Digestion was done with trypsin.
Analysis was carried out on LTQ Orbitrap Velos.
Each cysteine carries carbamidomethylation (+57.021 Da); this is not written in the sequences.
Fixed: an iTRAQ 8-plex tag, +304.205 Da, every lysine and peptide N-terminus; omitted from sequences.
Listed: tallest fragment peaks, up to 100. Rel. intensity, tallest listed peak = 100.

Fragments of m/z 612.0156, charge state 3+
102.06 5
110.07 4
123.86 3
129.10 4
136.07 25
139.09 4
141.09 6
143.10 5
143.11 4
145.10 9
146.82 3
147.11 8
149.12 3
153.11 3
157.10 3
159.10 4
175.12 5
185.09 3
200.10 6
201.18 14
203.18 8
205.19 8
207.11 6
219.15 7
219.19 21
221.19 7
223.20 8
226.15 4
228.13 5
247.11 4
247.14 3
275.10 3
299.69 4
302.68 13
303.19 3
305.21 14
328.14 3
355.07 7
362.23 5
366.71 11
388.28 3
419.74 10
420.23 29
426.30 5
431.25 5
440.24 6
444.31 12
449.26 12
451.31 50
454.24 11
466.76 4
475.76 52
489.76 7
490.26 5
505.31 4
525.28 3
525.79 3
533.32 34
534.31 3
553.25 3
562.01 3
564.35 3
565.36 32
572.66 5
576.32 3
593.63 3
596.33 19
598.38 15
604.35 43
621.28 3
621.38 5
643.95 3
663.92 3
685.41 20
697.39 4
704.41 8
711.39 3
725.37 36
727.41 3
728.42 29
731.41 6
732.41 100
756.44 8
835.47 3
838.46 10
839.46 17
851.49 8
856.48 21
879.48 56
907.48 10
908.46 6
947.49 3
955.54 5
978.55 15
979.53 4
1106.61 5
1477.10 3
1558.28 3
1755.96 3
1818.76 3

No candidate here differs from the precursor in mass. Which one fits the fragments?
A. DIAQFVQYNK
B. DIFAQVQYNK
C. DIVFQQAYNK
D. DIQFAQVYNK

A
b and y ions matched in the spectrum: 12 for A, 10 for B, 6 for C and 8 for D.

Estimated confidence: 99%
Annotation: {"y1": 451.31, "y2": 565.36, "y3": 728.42, "y4": 856.48, "y5": 955.54, "b1": 420.23, "b2": 533.32, "b3": 604.35, "b4": 732.41, "b5": 879.48, "b6": 978.55, "b7": 1106.61, "y3-NH3": 711.39, "y4-H2O": 838.46, "y4-NH3": 839.46, "a4": 704.41, "a5": 851.49, "internal AQ": 200.10, "internal FV-CO": 219.15, "internal VQ": 228.13, "internal FV": 247.14, "immonium Y": 136.07, "tag ion": 305.21}